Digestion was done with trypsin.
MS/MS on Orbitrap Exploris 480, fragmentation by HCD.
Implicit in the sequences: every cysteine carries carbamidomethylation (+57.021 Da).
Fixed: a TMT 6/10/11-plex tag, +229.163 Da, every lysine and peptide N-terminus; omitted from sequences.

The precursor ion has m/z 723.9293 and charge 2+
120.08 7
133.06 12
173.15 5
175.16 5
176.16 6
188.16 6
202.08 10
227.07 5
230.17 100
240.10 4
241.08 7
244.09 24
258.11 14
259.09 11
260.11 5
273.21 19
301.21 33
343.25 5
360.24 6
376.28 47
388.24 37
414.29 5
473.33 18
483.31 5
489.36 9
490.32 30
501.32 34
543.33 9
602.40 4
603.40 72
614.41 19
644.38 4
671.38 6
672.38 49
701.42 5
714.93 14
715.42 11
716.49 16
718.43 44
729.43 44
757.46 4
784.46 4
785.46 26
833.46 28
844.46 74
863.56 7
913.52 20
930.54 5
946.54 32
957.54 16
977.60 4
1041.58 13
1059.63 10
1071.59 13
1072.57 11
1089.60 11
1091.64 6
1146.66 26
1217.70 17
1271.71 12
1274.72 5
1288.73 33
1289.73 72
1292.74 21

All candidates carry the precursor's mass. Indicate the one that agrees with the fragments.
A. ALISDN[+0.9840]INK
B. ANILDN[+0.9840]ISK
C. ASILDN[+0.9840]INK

(C)
b and y ions matched: 13 for A, 4 for B and 16 for C.

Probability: 99%
Fragment assignments: 230.17 (whole tag), 273.21 (a1), 301.21 (b1), 360.24 (a2), 376.28 (y1), 388.24 (b2), 473.33 (a3), 483.31 (b3-H2O), 490.32 (y2), 501.32 (b3), 603.40 (y3), 614.41 (b4), 714.93 (p-H2O++), 715.42 (p-NH3++), 718.43 (y4), 729.43 (b5), 833.46 (y5), 844.46 (b6), 946.54 (y6), 957.54 (b7), 1059.63 (y7), 1071.59 (b8), 1146.66 (y8)